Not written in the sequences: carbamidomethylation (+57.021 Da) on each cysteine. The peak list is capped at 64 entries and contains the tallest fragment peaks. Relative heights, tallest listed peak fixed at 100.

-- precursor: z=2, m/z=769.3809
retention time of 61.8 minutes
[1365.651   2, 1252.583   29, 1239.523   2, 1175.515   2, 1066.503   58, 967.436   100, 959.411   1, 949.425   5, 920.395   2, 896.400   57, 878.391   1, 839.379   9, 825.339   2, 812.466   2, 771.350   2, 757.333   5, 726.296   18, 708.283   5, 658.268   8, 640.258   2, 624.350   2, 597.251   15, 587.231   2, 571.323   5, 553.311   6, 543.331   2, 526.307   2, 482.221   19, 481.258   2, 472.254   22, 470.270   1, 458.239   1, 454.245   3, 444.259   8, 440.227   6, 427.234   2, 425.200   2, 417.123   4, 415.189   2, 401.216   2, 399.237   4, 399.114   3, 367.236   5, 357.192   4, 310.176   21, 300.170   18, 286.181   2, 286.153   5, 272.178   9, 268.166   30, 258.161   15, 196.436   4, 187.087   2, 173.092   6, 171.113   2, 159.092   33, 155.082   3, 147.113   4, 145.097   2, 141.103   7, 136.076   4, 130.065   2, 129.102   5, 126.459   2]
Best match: ATIWVAGIEDGDYK [99%]
Chemical formula: C70H104N16O23; Monoisotopic mass: 1536.7460 Da; Precursor mass error: +0.8 ppm; Explained intensity: 88%; Cleavages seen: 12 of 13; Protein's organism: Sordaria macrospora; Measured neutral mass: 1536.747 Da
Ion assignments:
147.113 y1
310.176 y2
425.200 y3
482.221 y4
597.251 y5
726.296 y6
839.379 y7
896.400 y8
967.436 y9
1066.503 y10
1252.583 y11
173.092 b2
472.254 b4
571.323 b5
812.466 b8
129.102 y1-H2O
708.283 y6-H2O
878.391 y8-H2O
949.425 y9-H2O
155.082 b2-H2O
268.166 b3-H2O
454.245 b4-H2O
553.311 b5-H2O
624.350 b6-H2O
145.097 a2
444.259 a4
543.331 a5
171.113 int(VA)
258.161 int(WV-CO)
272.178 int(IW-CO)
286.153 int(WV)
300.170 int(IW)
357.192 int(WVA)
399.237 int(IWV)
401.216 int(TIW)
417.123 int(EDGD)
136.076 imm(Y)
159.092 imm(W)

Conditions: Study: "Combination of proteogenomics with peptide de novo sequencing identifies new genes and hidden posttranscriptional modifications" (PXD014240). Source organism: Sordaria macrospora. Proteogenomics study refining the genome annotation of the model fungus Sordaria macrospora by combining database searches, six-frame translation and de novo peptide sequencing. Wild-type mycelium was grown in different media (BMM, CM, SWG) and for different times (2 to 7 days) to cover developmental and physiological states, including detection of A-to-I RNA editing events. Recorded for this sample: strain: R19027 (wild type); genotype: wild type; genome: PRJNA391581; material: mycelium; time: 7 days; medium: BMM liquid medium; method: trypsin digestion, pH 8. The protease here was trypsin.